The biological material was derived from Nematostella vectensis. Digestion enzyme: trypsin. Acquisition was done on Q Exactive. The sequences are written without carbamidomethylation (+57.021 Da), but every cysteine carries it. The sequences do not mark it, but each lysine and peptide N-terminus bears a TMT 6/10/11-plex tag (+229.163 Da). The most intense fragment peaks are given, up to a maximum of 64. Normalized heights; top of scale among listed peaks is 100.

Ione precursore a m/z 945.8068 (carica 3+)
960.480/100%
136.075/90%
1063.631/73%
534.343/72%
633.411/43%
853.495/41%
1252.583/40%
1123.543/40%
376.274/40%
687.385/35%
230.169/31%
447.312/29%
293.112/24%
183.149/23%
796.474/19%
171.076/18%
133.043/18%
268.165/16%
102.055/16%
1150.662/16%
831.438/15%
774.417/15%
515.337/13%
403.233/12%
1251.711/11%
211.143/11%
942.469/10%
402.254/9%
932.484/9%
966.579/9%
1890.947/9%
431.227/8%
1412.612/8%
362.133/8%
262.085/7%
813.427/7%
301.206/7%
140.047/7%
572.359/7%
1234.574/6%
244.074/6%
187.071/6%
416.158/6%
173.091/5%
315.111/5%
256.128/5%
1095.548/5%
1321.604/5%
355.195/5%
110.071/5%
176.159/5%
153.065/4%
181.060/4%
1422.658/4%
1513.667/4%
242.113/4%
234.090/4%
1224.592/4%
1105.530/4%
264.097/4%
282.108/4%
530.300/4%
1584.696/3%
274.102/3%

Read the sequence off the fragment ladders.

Since the precursor at m/z 945.8068 has charge 3+, its neutral mass is 2834.399 Da.

Here is the y series, read from the C-terminus and starting from water plus a proton (19.018):
y1 376.274: +357.256 = K(+229.16)
y2 447.312: +71.038 = A
y3 534.343: +87.031 = S
y4 633.411: +99.068 = V
y5 796.474: +163.063 = Y
y6 853.495: +57.021 = G
y7 966.579: +113.084 = L/I
y8 1063.631: +97.052 = P
y9 1150.662: +87.031 = S
y10 1251.711: +101.049 = T
From the end of the y ladder to the whole peptide (MH+): 1583.69 = residues left unassigned

The b-ion series, read from the N-terminus, with a start of 1.007 (one proton):
b1 301.206: +300.199 = A with the terminal +229.16
b2 402.254: +101.048 = T
b3 515.337: +113.083 = L/I
b4 572.359: +57.022 = G
b5 687.385: +115.026 = D
b6 774.417: +87.032 = S
b7 831.438: +57.021 = G
b8 960.480: +129.042 = E
b9 1123.543: +163.063 = Y
b10 1252.583: +129.040 = E
b11 1412.612: +160.029 = C(+57.02)
b12 1513.667: +101.055 = T
b13 1584.696: +71.029 = A

Record: peptide ATLGDSGEYECTATSPLGYVSAK, matched; mass 2834.405 Da, calculated. The mass differences alone cannot distinguish L from I.

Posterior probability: 0.99
Annotation:
y1: 376.274
y2: 447.312
y3: 534.343
y4: 633.411
y5: 796.474
y6: 853.495
y7: 966.579
y8: 1063.631
y9: 1150.662
y10: 1251.711
b1: 301.206
b2: 402.254
b3: 515.337
b4: 572.359
b5: 687.385
b6: 774.417
b7: 831.438
b8: 960.480
b9: 1123.543
b10: 1252.583
b11: 1412.612
b12: 1513.667
b13: 1584.696
b7-H2O: 813.427
b8-H2O: 942.469
b9-H2O: 1105.530
b10-H2O: 1234.574
a8: 932.484
a9: 1095.548
a10: 1224.592
TA internal: 173.091
PL-CO internal: 183.149
GE internal: 187.071
PL internal: 211.143
CT-CO internal: 234.090
CT-H2O internal: 244.074
CT internal: 262.085
PLG internal: 268.165
SGE internal: 274.102
EY internal: 293.112
SPLG internal: 355.195
PLGY internal: 431.227
imm(E): 102.055
imm(C(cam)): 133.043
imm(Y): 136.075
tag ion: 230.169